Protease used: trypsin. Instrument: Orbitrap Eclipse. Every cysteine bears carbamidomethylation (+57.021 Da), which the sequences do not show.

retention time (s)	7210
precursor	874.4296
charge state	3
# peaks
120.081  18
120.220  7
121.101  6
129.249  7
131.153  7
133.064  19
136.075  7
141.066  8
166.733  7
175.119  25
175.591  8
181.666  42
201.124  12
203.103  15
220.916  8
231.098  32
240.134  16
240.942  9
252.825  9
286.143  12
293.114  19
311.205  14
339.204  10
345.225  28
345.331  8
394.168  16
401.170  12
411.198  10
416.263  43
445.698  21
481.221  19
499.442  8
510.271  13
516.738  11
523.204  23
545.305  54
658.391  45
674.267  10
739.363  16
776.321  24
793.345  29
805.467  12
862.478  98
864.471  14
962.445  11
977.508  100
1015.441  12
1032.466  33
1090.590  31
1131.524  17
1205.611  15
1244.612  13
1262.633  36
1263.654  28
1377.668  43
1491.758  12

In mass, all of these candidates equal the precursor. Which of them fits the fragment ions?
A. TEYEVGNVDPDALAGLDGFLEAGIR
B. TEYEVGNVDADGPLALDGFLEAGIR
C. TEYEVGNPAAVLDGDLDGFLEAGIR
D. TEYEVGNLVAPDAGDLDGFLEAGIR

Answer: C

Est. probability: 99%
What each peak is: immonium F (120.081), immonium Y (136.075), y1 (175.119), a2 (203.103), b2 (231.098), PAA internal (240.134), EY internal (293.114), PAAV internal (339.204), y3 (345.225), LDGD internal (401.170), y4 (416.263), b4 (523.204), y5 (545.305), y6 (658.391), b7-NH3 (776.321), b7 (793.345), y7 (805.467), y8 (862.478), y9 (977.508), b10-NH3 (1015.441), b10 (1032.466), y10 (1090.590), b11 (1131.524), y11 (1205.611), b12 (1244.612), y12 (1262.633), y13 (1377.668)